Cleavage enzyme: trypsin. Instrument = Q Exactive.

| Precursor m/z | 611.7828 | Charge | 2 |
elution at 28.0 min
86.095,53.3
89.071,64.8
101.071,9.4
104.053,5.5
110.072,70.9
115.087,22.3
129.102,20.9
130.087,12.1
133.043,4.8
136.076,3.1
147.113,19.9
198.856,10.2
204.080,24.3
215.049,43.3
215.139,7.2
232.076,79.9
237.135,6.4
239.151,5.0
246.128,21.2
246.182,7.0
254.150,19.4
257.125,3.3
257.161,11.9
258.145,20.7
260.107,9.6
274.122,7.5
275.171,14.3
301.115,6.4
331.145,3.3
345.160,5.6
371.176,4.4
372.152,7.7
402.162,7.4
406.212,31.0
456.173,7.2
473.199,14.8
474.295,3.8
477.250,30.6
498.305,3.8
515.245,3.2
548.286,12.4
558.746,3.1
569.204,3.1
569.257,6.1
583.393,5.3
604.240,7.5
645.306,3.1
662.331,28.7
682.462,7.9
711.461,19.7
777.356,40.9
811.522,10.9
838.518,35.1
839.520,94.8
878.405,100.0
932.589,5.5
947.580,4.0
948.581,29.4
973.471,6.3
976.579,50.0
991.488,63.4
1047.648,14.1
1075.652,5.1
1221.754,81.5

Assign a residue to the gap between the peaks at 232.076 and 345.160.
Measured gap 113.084 versus residue mass 113.084: a match to leucine or isoleucine (L/I).

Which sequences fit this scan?
AC(+57.02)LTDNAAMQK [0.99]

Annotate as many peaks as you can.
86.095 imm(L/I); 101.071 imm(Q); 104.053 imm(M); 129.102 y1-H2O; 130.087 y1-NH3; 133.043 imm(C(cam)); 147.113 y1; 204.080 a2; 215.139 internal-LT; 232.076 b2; 246.128 internal-C(+57.02)L-CO; 257.125 internal-NAA; 257.161 y2-H2O; 258.145 y2-NH3; 260.107 internal-MQ; 274.122 internal-C(+57.02)L; 275.171 y2; 301.115 internal-DNA; 331.145 internal-AMQ; 345.160 b3; 372.152 internal-DNAA; 402.162 internal-TDNA; 406.212 y3; 477.250 y4; 548.286 y5; 645.306 y6-NH3; 662.331 y6; 777.356 y7; 878.405 y8; 973.471 y9-H2O; 991.488 y9

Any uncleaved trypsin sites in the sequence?
No missed sites.

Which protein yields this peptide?
Biotin--(Acetyl-CoA-carboxylase) ligase (FUT82_04140, A0A0B7GR48, Treponema phagedenis), residues 177 to 187.

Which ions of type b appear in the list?
b2 and b3.